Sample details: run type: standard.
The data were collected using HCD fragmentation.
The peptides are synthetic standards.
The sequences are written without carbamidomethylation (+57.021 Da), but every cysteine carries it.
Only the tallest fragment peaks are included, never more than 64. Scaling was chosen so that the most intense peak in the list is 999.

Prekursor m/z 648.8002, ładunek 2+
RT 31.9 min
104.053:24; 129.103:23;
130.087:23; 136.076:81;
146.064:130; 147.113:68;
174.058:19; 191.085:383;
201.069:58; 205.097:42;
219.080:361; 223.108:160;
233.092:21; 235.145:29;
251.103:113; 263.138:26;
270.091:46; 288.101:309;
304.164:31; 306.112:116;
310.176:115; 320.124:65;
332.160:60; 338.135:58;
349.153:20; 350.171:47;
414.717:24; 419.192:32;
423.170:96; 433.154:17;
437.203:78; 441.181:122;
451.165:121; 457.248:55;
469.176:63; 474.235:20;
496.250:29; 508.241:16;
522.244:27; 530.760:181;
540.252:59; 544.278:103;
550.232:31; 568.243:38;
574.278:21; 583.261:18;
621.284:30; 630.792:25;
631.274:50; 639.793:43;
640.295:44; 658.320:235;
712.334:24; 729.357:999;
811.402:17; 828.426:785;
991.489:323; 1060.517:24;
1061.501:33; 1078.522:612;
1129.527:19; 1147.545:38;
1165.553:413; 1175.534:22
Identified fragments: 104.053: M immonium, 129.103: y_1-H2O, 130.087: y_1-NH3, 136.076: Y immonium, 147.113: y_1, 191.085: a_2, 201.069: b_2-H2O, 219.080: b_2, 223.108: internal SY-CO, 233.092: internal SY-H2O, 235.145: internal YV-CO, 251.103: internal SY, 263.138: internal YV, 288.101: b_3-H2O, 306.112: b_3, 310.176: y_2, 320.124: internal SSY-H2O, 332.160: internal SYV-H2O, 338.135: internal SSY, 349.153: internal NSF, 350.171: internal SYV, 414.717: y_7^2+, 437.203: internal SSYV, 441.181: a_4, 451.165: b_4-H2O, 457.248: y_3, 469.176: b_4, 496.250: y_8^2+, 530.760: y_9-H2O^2+, 540.252: a_5, 544.278: y_4, 550.232: b_5-H2O, 568.243: b_5, 574.278: y_10-H2O^2+, 639.793: prec-H2O^2+, 640.295: prec-H2O^2+ isotope, 658.320: y_5, 712.334: y_6-NH3, 729.357: y_6, 811.402: y_7-NH3, 828.426: y_7, 991.489: y_8, 1060.517: y_9-H2O, 1061.501: y_9-NH3, 1078.522: y_9, 1147.545: y_10-H2O, 1165.553: y_10
Likeliest peptide: MSSYVANSFYK
Confidence: 99%
Runners-up: none close
Mods: none
Chemical formula: C59H85N13O18S
Mass error: +0.2 ppm
Intensity explained: 91%
Bonds covered: 10 of 10